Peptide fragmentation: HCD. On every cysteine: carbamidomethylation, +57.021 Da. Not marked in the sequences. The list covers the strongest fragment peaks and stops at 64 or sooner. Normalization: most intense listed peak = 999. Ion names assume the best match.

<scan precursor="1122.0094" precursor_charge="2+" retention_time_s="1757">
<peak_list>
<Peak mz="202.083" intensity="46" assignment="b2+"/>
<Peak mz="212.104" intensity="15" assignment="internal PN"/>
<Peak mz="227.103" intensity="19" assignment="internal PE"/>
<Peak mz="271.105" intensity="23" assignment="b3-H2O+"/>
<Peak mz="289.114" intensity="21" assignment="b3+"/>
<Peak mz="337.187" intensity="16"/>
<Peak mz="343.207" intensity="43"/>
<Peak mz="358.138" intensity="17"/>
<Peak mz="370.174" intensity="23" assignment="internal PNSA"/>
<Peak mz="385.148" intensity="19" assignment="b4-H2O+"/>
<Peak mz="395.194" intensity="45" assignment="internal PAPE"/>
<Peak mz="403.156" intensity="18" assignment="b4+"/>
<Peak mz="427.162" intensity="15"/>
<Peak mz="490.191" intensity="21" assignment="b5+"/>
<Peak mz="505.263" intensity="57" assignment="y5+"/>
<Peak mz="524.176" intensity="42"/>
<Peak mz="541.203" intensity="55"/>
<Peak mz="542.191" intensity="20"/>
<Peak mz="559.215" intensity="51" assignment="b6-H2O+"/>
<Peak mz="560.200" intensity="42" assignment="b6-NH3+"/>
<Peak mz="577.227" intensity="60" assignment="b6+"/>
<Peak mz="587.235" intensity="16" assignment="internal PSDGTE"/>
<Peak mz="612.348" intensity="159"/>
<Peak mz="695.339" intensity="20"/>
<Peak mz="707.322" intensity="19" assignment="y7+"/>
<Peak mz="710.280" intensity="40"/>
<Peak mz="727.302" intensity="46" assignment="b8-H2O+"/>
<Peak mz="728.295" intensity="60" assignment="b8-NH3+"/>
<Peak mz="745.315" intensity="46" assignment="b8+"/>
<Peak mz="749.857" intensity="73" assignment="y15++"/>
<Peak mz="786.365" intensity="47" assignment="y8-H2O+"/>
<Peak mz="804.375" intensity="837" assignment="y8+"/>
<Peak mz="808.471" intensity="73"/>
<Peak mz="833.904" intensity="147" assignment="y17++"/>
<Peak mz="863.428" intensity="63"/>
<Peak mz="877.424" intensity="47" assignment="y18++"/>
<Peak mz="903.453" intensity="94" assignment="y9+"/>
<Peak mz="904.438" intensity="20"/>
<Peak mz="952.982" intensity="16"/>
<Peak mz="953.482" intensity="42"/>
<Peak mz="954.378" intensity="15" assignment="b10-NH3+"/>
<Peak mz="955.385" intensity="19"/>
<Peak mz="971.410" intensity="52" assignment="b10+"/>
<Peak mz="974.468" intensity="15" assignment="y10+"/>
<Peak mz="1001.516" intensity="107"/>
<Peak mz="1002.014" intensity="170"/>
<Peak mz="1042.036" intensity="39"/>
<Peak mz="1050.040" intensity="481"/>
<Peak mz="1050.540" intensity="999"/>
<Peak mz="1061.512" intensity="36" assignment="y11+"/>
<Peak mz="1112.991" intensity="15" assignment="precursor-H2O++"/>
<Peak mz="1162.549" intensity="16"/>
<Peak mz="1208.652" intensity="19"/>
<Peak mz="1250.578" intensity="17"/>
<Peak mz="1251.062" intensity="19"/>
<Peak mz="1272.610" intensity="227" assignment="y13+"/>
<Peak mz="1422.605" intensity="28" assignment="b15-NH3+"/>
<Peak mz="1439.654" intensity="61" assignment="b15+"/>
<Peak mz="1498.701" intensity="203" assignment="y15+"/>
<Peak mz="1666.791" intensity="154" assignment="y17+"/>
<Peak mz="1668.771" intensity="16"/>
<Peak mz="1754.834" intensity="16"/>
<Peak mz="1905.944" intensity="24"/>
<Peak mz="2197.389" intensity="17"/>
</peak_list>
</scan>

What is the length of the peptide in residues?
Peptide length = 23 residues.

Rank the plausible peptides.
NSSNSSPAPEPNSAVPSDGTEAK (0.99)